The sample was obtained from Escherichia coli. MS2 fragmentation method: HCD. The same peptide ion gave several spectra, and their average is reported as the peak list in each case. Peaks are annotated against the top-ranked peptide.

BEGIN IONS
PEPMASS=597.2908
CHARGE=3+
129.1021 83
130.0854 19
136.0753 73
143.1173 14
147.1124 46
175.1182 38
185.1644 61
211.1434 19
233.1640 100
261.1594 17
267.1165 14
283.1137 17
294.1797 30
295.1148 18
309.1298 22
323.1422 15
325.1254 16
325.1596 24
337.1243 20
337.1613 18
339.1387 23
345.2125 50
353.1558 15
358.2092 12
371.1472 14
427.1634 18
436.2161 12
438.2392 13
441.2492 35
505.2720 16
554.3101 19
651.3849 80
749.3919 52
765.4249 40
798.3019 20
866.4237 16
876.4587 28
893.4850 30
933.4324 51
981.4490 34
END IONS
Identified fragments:
  147.1124 y(1) +K
  294.1797 y(2) +F
  441.2492 y(3) +F
  651.3849 y(5) +PL
  765.4249 y(6) +N
  893.4850 y(7) +Q
  798.3019 b(8)
  129.1021 y(1)-H2O
  130.0854 y(1)-NH3
  876.4587 y(7)-NH3
  358.2092 internal-PLF
  505.2720 internal-PLFF
  136.0753 immonium Y
Plausible peptides: {"SM[Oxidation]NTGYAGVQNPLFFK": "good"}
Monoisotopic mass: 1788.8505 Da
Protein match: NAD(P) transhydrogenase subunit beta (pntB, P0AB67)